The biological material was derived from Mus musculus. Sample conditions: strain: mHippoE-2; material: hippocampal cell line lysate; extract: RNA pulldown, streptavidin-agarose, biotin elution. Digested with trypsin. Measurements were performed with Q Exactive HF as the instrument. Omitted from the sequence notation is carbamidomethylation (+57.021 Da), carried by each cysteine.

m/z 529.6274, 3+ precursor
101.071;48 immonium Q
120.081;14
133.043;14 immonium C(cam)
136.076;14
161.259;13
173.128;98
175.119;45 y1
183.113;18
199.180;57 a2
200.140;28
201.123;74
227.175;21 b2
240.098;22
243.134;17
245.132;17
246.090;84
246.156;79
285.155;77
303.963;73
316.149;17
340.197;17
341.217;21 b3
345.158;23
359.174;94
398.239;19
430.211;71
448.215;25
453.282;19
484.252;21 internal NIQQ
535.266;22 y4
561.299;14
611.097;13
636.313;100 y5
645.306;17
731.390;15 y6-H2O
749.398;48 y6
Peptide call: LLNIQQQLTCSLR
Est. probability: 0.99
Other contenders: none in contention
Chemical formula: C67H119N21O21S; Error: -0.4 ppm; Cleavages seen: 6 of 12; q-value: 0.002; Protein: Cytospin-B (Specc1, Q5SXY1); Position in protein: 483-495; Species: Mus musculus; Residues whose order the peaks leave open: I4-Q7, C10-L12